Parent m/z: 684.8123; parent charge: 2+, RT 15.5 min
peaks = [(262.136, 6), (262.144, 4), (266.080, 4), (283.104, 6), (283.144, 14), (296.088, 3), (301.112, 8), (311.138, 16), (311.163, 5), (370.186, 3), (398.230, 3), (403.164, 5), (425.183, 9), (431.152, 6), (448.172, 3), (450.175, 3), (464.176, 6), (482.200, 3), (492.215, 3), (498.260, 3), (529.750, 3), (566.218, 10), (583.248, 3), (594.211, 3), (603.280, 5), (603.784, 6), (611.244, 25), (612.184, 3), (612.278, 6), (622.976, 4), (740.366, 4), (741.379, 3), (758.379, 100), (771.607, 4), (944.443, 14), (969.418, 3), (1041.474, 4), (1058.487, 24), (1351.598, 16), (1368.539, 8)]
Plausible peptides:
1. YFNGEPGGWVDK	99%
Modified residues: none | Chemical formula: C64H85N15O19 | Calculated mass: 1367.6146 Da | Intensity explained: 71% | Cleavages seen: 6 of 11 | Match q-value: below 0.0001 | Source protein: Peptidase C39-like domain-containing protein (Amuc_0690, B2UPZ2) | Location: 47-58 | Species: Akkermansia muciniphila | Precursor neutral mass: 1367.610 Da | Order not shown by the fragments: P6-V10, D11-K12
Identified fragments:
- 758.379: y7
- 611.244: b5
- 1058.487: y10
- 311.138: b2
- 283.144: a2
- 944.443: y9
- 425.183: b3
- 301.112: int(NGE)
- 283.104: int(NGE-18)
- 612.278: int(PGGWVD)
- 603.784: y11^2 isotope
- 262.136: y2
- 603.280: y11^2
- 740.366: y7-18
- 482.200: b4
- 594.211: b5-17
- 529.750: y10^2
- 583.248: a5

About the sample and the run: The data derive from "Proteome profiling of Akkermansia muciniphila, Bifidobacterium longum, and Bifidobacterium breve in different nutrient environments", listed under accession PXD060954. Sample: Akkermansia muciniphila ATCC BAA-835. Conditions of this sample: strain: ATCC BAA-835; treatment: monoculture; medium: BHI base medium; material: cell pellet; time: 24 h. Digestion: trypsin. Instrument = timsTOF Pro.